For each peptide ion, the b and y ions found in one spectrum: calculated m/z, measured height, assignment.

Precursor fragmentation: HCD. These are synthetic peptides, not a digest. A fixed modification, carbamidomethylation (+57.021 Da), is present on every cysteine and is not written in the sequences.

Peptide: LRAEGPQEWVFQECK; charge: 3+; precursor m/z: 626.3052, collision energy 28
147.113 ... 4.0 y1
270.192 ... 2.0 b2
307.143 ... 16.0 y2
312.677 ... 5.0 b6 2+
356.160 ... 8.0 y5 2+
376.706 ... 12.0 b7 2+
405.694 ... 3.0 y6 2+
436.186 ... 11.0 y3
441.227 ... 22.0 b8 2+
470.272 ... 10.0 b4
498.734 ... 3.0 y7 2+
527.294 ... 25.0 b5
534.267 ... 17.0 b9 2+
564.245 ... 17.0 y4
583.801 ... 9.0 b10 2+
624.346 ... 3.0 b6
711.313 ... 100.0 y5
752.405 ... 24.0 b7
810.381 ... 48.0 y6
881.448 ... 65.0 b8
996.461 ... 26.0 y7
1067.527 ... 19.0 b9
1125.503 ... 14.0 y8
1166.595 ... 7.0 b10

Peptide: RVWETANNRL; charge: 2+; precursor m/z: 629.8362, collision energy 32
564.289 ... 100.0 b9 2+
571.299 ... 60.0 b4
688.374 ... 60.0 y6
743.383 ... 40.0 b6
857.426 ... 40.0 b7
971.469 ... 20.0 b8
1003.496 ... 40.0 y8
1102.564 ... 40.0 y9

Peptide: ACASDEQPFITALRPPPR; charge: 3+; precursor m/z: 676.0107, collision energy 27
232.075 ... 28.0 b2
303.112 ... 9.0 b3
369.224 ... 1.0 y3
390.144 ... 2.0 b4
454.277 ... 2.0 y8 2+
466.277 ... 3.0 y4
505.171 ... 2.0 b5
510.819 ... 1.0 y9 2+
632.880 ... 42.0 y11 2+
634.214 ... 1.0 b6
696.909 ... 21.0 y12 2+
761.430 ... 23.0 y13 2+
762.272 ... 2.0 b7
818.944 ... 24.0 y14 2+
862.460 ... 69.0 y15 2+
897.979 ... 100.0 y16 2+

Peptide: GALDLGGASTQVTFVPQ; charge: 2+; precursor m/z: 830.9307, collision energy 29
147.076 ... 9.0 y1
244.129 ... 100.0 y2
343.198 ... 4.0 y3
357.177 ... 2.0 b4
470.261 ... 1.0 b5
655.341 ... 2.0 b8
971.479 ... 1.0 b11
1070.548 ... 2.0 b12
1171.595 ... 1.0 b13
1318.664 ... 2.0 b14
1417.732 ... 3.0 b15

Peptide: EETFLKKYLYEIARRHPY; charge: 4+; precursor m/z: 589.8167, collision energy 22
579.658 ... 25.0 y13 3+
602.815 ... 50.0 y9 2+
659.357 ... 25.0 y10 2+
700.058 ... 100.0 y16 3+
740.888 ... 25.0 y11 2+

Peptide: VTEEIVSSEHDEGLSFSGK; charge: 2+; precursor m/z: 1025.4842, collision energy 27
147.113 ... 12.6 y1
204.134 ... 14.7 y2
291.166 ... 20.0 y3
330.166 ... 12.6 b3
438.235 ... 27.4 y4
459.209 ... 46.3 b4
525.267 ... 32.6 y5
572.293 ... 45.3 b5
671.361 ... 14.7 b6
695.372 ... 17.9 y7
739.842 ... 25.3 y14 2+
796.384 ... 23.2 y15 2+
824.415 ... 24.2 y8
860.905 ... 17.9 y16 2+
925.426 ... 35.8 y17 2+
939.442 ... 22.1 y9
975.950 ... 21.1 y18 2+
1076.501 ... 38.9 y10
1205.543 ... 15.8 y11
1226.554 ... 20.0 b11
1292.575 ... 33.7 y12
1355.596 ... 14.7 b12
1379.607 ... 100.0 y13
1478.676 ... 55.8 y14
1525.702 ... 21.1 b14
1612.734 ... 11.6 b15

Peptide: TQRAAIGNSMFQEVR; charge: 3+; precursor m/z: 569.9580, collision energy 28
175.119 ... 9.0 y1
230.114 ... 3.0 b2
274.187 ... 11.0 y2
321.190 ... 1.0 b6 2+
339.682 ... 12.0 y5 2+
386.215 ... 1.0 b3
403.230 ... 16.0 y3
405.202 ... 3.0 y6 2+
406.722 ... 4.0 b8 2+
448.718 ... 1.0 y7 2+
450.238 ... 23.0 b9 2+
457.252 ... 1.0 b4
528.289 ... 18.0 b5
531.289 ... 42.0 y4
534.251 ... 1.0 y9 2+
589.293 ... 2.0 b11 2+
590.793 ... 1.0 y10 2+
641.373 ... 18.0 b6
653.322 ... 2.0 b12 2+
678.357 ... 100.0 y5
698.394 ... 15.0 b7
739.880 ... 4.0 y13 2+
809.397 ... 24.0 y6
812.437 ... 16.0 b8
896.429 ... 14.0 y7
899.469 ... 21.0 b9
1030.510 ... 11.0 b10
1067.494 ... 4.0 y9
1177.578 ... 2.0 b11

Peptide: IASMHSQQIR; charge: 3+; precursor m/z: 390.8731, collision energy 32
175.119 ... 26.0 y1
185.128 ... 6.0 b2
288.203 ... 6.0 y2
384.709 ... 62.0 y6 2+
416.262 ... 7.0 y3
450.229 ... 11.0 y7 2+
493.745 ... 18.0 y8 2+
529.264 ... 20.0 y9 2+
544.320 ... 21.0 y4
631.352 ... 100.0 y5
768.411 ... 45.0 y6
899.452 ... 4.0 y7

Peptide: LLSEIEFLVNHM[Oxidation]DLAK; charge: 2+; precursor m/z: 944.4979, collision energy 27
147.113 ... 22.0 y1
218.150 ... 27.0 y2
227.175 ... 33.0 b2
314.207 ... 12.0 b3
331.234 ... 21.0 y3
443.250 ... 64.0 b4
446.261 ... 12.0 y4
556.334 ... 21.0 b5
593.296 ... 17.0 y5
602.313 ... 7.0 y10 2+
666.834 ... 12.0 y11 2+
685.377 ... 23.0 b6
723.376 ... 23.0 y12 2+
730.355 ... 29.0 y6
779.385 ... 15.0 b13 2+
787.898 ... 18.0 y13 2+
831.414 ... 100.0 y14 2+
832.445 ... 30.0 b7
835.927 ... 2.0 b14 2+
844.398 ... 77.0 y7
871.445 ... 10.0 b15 2+
887.956 ... 18.0 y15 2+
943.467 ... 75.0 y8
945.529 ... 16.0 b8
1044.598 ... 10.0 b9
1056.551 ... 48.0 y9
1158.641 ... 2.0 b10
1203.619 ... 56.0 y10
1295.699 ... 6.0 b11
1332.662 ... 59.0 y11
1442.735 ... 2.0 b12
1445.746 ... 19.0 y12
1557.762 ... 11.0 b13
1574.788 ... 4.0 y13
1661.820 ... 15.0 y14
1670.846 ... 8.0 b14
1741.883 ... 8.0 b15

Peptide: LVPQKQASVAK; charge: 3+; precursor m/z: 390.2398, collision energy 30
147.113 ... 42.0 y1
213.160 ... 32.0 b2
218.150 ... 35.0 y2
317.218 ... 3.0 y3
404.250 ... 12.0 y4
430.253 ... 3.0 y8 2+
475.287 ... 18.0 y5
478.780 ... 100.0 y9 2+
603.346 ... 21.0 y6
731.441 ... 60.0 y7
859.500 ... 15.0 y8

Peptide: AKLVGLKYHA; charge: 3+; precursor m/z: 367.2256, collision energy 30
200.139 ... 23.0 b2
227.114 ... 68.0 y2
259.640 ... 5.0 y4 2+
313.223 ... 10.0 b3
316.182 ... 5.0 y5 2+
344.692 ... 30.0 y6 2+
390.177 ... 51.0 y3
394.227 ... 44.0 y7 2+
412.292 ... 3.0 b4
450.769 ... 42.0 y8 2+
469.313 ... 8.0 b5
505.811 ... 5.0 b9 2+
514.816 ... 26.0 y9 2+
518.272 ... 33.0 y4
631.356 ... 10.0 y5
688.378 ... 100.0 y6
787.446 ... 41.0 y7
900.530 ... 9.0 y8

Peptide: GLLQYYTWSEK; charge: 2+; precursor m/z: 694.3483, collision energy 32
147.113 ... 37.0 y1
171.113 ... 43.0 b2
276.155 ... 12.0 y2
284.197 ... 23.0 b3
363.187 ... 37.0 y3
549.267 ... 33.0 y4
650.314 ... 42.0 y5
813.378 ... 45.0 y6
976.441 ... 100.0 y7
1104.500 ... 30.0 y8
1217.584 ... 12.0 y9

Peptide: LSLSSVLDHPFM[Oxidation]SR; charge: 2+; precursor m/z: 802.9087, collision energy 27
175.119 ... 15.0 y1
201.123 ... 44.0 b2
262.151 ... 12.0 y2
314.207 ... 15.0 b3
401.239 ... 13.0 b4
509.742 ... 8.0 y8 2+
559.277 ... 7.0 y9 2+
587.340 ... 17.0 b6
602.793 ... 25.0 y10 2+
646.309 ... 55.0 y11 2+
653.308 ... 100.0 y5
702.851 ... 57.0 y12 2+
746.367 ... 42.0 y13 2+
790.366 ... 92.0 y6
815.451 ... 19.0 b8
905.393 ... 52.0 y7
952.510 ... 44.0 b9
1018.477 ... 74.0 y8
1117.546 ... 20.0 y9
1204.578 ... 28.0 y10
1291.610 ... 26.0 y11

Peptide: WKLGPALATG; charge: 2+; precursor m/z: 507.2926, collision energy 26
177.087 ... 100.0 y2
248.124 ... 16.0 y3
315.182 ... 17.0 b2
383.734 ... 11.0 b7 2+
419.253 ... 19.0 b8 2+
428.266 ... 6.0 b3
469.777 ... 8.0 b9 2+
485.287 ... 6.0 b4
529.298 ... 6.0 y6
586.320 ... 4.0 y7
653.377 ... 19.0 b6
699.404 ... 16.0 y8
766.461 ... 43.0 b7
827.499 ... 8.0 y9
837.498 ... 77.0 b8